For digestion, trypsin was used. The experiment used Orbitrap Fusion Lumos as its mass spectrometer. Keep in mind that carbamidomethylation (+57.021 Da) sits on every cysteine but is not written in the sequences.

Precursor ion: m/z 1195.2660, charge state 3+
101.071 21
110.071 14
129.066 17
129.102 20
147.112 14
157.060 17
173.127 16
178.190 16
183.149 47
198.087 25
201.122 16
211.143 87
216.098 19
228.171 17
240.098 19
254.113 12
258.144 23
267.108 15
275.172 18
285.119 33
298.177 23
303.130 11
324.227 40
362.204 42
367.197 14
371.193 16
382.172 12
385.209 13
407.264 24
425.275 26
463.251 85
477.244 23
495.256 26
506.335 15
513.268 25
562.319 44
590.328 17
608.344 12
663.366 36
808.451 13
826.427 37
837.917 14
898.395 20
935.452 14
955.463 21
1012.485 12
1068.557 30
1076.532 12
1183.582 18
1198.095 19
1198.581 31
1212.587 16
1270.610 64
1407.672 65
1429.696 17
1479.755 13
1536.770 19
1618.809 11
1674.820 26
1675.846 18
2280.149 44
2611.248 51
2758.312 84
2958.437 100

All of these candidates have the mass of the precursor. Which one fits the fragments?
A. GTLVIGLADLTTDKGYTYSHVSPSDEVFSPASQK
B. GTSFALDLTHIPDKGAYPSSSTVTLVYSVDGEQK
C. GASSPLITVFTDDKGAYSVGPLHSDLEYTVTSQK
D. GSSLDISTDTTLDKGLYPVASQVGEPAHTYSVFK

Chosen: C (GASSPLITVFTDDKGAYSVGPLHSDLEYTVTSQK). Matched b and y ions: 3 for A, 2 for B, 23 for C and 1 for D.

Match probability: 0.99
Peaks accounted for: a2 101.071 | immonium H 110.071 | b2 129.066 | y1-18 129.102 | y1 147.112 | int(TV-28) 173.127 | int(PL-28) 183.149 | b3-18 198.087 | int(TV) 201.122 | int(PL) 211.143 | b3 216.098 | y2-17 258.144 | y2 275.172 | b4-18 285.119 | int(SPL) 298.177 | b4 303.130 | int(PLI) 324.227 | y3 362.204 | b5-18 382.172 | int(SSPL) 385.209 | int(PLIT) 425.275 | y4 463.251 | b6-18 495.256 | b6 513.268 | y5 562.319 | b7-18 608.344 | y6 663.366 | b9-18 808.451 | y7 826.427 | y15(2+) 837.917 | y8 955.463 | y9 1068.557 | y20(2+) 1076.532 | y10 1183.582 | y22(2+) 1198.095 | y11 1270.610 | y12 1407.672 | y15 1674.820 | y31-18(2+) 1675.846 | y21 2280.149 | y24 2611.248 | y27 2958.437